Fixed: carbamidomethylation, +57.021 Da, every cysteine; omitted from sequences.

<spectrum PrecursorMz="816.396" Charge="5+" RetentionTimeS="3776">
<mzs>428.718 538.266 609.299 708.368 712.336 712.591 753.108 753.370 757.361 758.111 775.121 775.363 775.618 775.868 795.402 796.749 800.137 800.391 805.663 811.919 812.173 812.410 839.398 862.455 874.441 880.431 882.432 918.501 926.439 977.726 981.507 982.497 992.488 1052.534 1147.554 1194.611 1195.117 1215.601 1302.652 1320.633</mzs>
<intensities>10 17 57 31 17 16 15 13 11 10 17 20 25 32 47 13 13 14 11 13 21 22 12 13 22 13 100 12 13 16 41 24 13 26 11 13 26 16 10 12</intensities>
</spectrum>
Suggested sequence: TASLCLERTDVCHEAEPVRTLAEHSYAVSSVAEAYR
Probability: 90%
Not ruled out: nothing close
Formula: C172H273N51O60S2
Matched intensity: 56%
Bond coverage: 12 of 35
Species: Homo sapiens
Measured neutral mass: 4076.944 Da
Fragment ions: 882.43 (y8) | 609.30 (y5) | 795.40 (y7) | 981.51 (y9) | 775.87 (y14-H2O²⁺) | 708.37 (y6) | 1195.12 (y22-H2O²⁺ 13C) | 1052.53 (y10) | 775.36 (b7) | 538.27 (y4) | 1215.60 (y11) | 880.43 (b23³⁺) | 1194.61 (y22-H2O²⁺) | 1147.55 (b10) | 757.36 (b7-H2O) | 1302.65 (y12)

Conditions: This one is from Homo sapiens. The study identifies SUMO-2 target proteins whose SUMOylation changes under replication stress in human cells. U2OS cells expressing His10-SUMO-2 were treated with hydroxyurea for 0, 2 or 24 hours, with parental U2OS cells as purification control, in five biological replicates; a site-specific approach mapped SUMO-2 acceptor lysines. Sample details: strain: U2OS; treatment: hydroxyurea; time: 2 h; extract: His10-SUMO-2 conjugate purification (denaturing). Protease for the digest: trypsin. Fragmentation technique: HCD.